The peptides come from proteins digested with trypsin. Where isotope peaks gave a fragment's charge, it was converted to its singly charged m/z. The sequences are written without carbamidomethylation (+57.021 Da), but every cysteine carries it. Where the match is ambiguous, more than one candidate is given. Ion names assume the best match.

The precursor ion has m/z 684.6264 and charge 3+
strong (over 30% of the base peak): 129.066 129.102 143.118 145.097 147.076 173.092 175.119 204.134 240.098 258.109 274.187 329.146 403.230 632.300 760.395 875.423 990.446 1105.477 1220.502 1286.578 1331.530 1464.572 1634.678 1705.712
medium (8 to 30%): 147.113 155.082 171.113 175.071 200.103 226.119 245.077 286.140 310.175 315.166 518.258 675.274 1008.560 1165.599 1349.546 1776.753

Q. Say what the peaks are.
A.
ion	m/z
int. AG	129.066
int. GL-CO	143.118
int. TA-CO	145.097
a2	147.076
int. TA-H2O	155.082
int. GL	171.113
int. TA	173.092
b2	175.071
y1	175.119
int. AAG	200.103
int. DE	245.077
b3-H2O	258.109
y2	274.187
int. GLD	286.140
b4-H2O	329.146
y3	403.230
y4	518.258
y5	632.300
y11(2+)	675.274
y6	760.395
y7	875.423
y8	990.446
y9	1105.477
y10	1220.502
y11-H2O	1331.530
y11	1349.546
y12	1464.572
y14	1634.678
y15	1705.712
y16	1776.753

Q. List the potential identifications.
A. SSTAAGLDEDDDDKNDEVR
Confidence in the match: very strong
Runners-up: nothing close

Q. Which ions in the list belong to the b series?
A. b2.

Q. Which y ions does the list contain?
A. y1, y2, y3, y4, y5, y6, y7, y8, y9, y10, y11, y12, y14, y15 and y16.

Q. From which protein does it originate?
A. 5'-3' exoribonuclease 2 homolog (SFRICE_001697, A0A2H1WES3, Spodoptera frugiperda), residues 483 to 501.

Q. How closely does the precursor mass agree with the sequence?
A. The theoretical value, m/z 684.6260, yields a relative error of +0.5 ppm.